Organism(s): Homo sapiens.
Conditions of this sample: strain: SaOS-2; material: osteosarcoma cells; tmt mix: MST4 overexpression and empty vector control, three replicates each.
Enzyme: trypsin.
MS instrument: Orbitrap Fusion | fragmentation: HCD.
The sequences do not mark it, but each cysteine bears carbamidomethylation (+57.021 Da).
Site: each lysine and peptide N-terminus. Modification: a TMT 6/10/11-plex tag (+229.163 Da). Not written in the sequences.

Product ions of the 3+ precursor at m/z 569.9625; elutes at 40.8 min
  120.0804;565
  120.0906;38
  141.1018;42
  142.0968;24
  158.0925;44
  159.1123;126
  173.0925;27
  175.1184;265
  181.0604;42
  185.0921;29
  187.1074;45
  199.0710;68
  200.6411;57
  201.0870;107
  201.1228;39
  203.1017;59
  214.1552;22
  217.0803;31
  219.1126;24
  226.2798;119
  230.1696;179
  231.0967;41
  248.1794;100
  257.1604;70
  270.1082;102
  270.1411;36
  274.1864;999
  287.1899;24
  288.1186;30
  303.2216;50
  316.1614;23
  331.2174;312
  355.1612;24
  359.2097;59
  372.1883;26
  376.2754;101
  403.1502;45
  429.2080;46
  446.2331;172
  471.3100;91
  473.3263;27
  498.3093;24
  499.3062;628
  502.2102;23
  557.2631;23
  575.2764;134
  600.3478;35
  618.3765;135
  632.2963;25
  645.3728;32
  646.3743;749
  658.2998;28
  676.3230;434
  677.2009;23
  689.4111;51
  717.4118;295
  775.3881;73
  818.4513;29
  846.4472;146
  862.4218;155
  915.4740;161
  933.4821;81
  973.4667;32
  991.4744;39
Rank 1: TPAFAESVTEGDVR
Certainty: near certain, 99%
Modified residues: only the fixed ones
Chemical formula: C71[13C]4H119N18[15N]O26
Share of listed intensity explained: 87%
Bond coverage: 11 of 13
From protein: Dihydrolipoyllysine-residue succinyltransferase component of 2-oxoglutarate dehydrogenase complex, mitochondrial (DLST, P36957)
Species: Homo sapiens
Residues the ladder does not order: P2-A3, G11-D12
What each peak is: y1+ = 175.1184, y2+ = 274.1864, y4+ = 446.2331, y5+ = 575.2764, y6+ = 676.3230, y7+ = 775.3881, y8+ = 862.4218, y9+ = 991.4744, b1+ = 331.2174, b3+ = 499.3062, b4+ = 646.3743, b5+ = 717.4118, b6+ = 846.4472, b7+ = 933.4821, y1-NH3+ = 158.0925, y2-NH3+ = 257.1604, y3-NH3+ = 372.1883, y4-NH3+ = 429.2080, y5-H2O+ = 557.2631, y12-NH3++ = 632.2963, b7-H2O+ = 915.4740, a1+ = 303.2216, a3+ = 471.3100, a4+ = 618.3765, a5+ = 689.4111, internal SV-CO = 159.1123, internal AE-CO = 173.0925, internal SV = 187.1074, internal ES-H2O = 199.0710, internal AE = 201.0870, internal VT = 201.1228, internal TE-CO = 203.1017, internal ES = 217.0803, internal AF = 219.1126, internal TE = 231.0967, internal AES-H2O = 270.1082, internal AES = 288.1186, immonium F = 120.0804, whole tag = 230.1696